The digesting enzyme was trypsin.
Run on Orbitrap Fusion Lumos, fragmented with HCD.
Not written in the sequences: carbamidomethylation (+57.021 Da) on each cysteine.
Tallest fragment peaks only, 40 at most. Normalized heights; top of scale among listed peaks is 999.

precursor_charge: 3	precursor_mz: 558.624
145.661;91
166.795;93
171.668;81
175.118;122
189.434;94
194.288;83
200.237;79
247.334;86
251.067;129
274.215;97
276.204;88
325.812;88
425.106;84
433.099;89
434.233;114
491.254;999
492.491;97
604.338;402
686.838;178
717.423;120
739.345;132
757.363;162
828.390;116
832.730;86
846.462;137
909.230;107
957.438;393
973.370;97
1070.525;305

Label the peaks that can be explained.
491.254 y5, 604.338 y6, 957.438 b8, 1070.525 b9, 757.363 b6, 846.462 y8, 739.345 b6-H2O, 175.118 y1, 717.423 y7, 828.390 b7, 434.233 y4

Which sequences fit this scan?
RSPEWTAELLGATSR
Match confidence: 0.99
Alternatives: nothing close

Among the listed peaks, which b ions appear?
b6, b7, b8 and b9.

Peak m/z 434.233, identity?
You are looking at y4 at m/z 434.233, which corresponds to the last 4 residues (ATSR), charge 1+.

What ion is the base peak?
Peak at m/z 491.254, assigned y5: the last 5 residues (GATSR), charge 1+.

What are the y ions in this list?
y1, y4, y5, y6, y7 and y8.